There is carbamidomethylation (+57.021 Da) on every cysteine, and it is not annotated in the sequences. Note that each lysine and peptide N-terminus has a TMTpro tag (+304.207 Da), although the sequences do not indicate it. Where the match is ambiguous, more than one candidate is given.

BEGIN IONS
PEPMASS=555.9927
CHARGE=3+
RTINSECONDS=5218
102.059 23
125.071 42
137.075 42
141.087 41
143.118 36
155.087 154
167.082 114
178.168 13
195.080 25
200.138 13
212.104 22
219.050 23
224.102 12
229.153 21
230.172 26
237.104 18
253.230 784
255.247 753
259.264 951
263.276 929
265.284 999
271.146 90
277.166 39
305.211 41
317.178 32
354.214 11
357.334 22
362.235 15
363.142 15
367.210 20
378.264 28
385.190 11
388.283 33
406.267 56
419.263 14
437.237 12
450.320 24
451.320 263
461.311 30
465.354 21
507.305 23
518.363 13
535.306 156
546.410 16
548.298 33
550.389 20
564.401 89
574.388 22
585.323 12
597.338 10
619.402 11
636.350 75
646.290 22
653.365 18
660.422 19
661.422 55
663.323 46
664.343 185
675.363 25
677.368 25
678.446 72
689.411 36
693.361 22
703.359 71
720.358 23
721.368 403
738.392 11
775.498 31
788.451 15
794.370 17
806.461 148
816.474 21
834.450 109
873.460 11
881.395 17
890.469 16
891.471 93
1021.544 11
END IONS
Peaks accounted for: y1 +K at 451.320, y2 +I at 564.401, y3 +N at 678.446, y4 +P at 775.498, b1 +T at 406.267, b2 +E at 535.306, b3 +E at 664.343, b4 +G at 721.368, b5 +L at 834.450, b6 +G at 891.471, y3-NH3 at 661.422, b4-H2O at 703.359, b6-H2O at 873.460, a1 at 378.264, a2 at 507.305, a3 at 636.350, a5 at 806.461
Putative peptide: TEEGLGPNIK
Chance of being right: 99%
Close rivals: nothing close
Mods: only the fixed ones | Precursor neutral mass: 1664.956 Da | Residues the ladder does not order: none

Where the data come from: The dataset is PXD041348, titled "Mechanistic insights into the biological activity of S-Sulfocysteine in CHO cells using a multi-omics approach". Species sampled: Cricetulus griseus. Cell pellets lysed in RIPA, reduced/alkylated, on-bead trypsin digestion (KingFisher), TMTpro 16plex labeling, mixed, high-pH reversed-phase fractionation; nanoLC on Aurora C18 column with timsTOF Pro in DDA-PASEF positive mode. Experimental condition: run type: fraction series; strain: CHO-K1 GS; material: cells; extract: tryptic peptides, high pH reversed-phase fraction; fraction: fraction 2. Proteolytic enzyme: trypsin. Instrument for these spectra: timsTOF Pro.